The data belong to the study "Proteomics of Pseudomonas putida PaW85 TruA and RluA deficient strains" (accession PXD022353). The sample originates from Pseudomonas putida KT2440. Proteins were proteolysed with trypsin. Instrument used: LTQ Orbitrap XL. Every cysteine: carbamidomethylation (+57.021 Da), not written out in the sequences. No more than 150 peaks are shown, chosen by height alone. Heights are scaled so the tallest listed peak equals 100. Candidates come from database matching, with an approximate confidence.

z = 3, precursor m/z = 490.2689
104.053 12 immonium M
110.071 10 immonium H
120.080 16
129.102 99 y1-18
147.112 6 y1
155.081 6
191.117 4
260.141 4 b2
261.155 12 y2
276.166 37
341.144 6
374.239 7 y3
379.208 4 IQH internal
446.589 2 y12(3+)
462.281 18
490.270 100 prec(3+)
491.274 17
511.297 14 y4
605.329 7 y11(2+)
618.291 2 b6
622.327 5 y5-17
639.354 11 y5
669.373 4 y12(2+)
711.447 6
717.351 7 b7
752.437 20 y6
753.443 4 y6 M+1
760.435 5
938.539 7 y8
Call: MKGDVSVIQHLNK
P(correct): 99%
Could also be: none close
Mods: none; Theoretical neutral mass: 1467.7868 Da; Precursor mass error: -1.3 ppm; Explained intensity: 74%; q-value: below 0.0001; Source protein: Bacterioferritin (bfr-II, Q88NX1); Location: 1-13; Taxon: Pseudomonas putida; Measured neutral mass: 1467.785 Da